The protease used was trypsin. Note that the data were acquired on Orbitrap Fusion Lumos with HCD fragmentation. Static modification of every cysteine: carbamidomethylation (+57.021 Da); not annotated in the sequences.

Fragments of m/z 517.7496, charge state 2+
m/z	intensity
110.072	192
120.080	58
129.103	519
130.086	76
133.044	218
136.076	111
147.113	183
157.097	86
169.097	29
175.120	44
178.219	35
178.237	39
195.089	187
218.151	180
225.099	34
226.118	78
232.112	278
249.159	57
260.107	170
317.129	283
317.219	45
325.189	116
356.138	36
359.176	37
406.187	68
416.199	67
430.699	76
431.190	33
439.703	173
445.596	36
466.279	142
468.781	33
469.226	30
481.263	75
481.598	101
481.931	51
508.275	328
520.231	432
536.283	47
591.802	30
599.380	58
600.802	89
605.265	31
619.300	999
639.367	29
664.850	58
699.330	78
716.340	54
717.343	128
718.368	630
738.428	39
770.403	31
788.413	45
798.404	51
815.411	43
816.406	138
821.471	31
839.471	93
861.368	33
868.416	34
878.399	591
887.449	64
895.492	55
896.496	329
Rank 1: GVCVVNCAR (prob. 99%)
Modified residues: only the fixed ones; Monoisotopic mass: 1033.4797 Da; Precursor error: +4.8 ppm; Intensity explained: 55%; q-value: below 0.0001; Order taken from the database: G1-V2, C7-A8
Interpreted peaks:
129.103  a2
133.044  immonium C(cam)
157.097  b2
175.120  y1
232.112  int VC-28
260.107  int VC
317.129  b3
359.176  int VCV
406.187  y3
416.199  b4
431.190  y7-17^2
439.703  y7^2
520.231  y4
619.300  y5
718.368  y6
861.368  y7-17
878.399  y7
Likely interfering peptide: HGTVSSFVAK, charge 2, m/z 516.78; its peaks: y1 147.113, b2 195.089, y2 218.151, y3 317.219, b7 716.340, b8 815.411, y9 895.492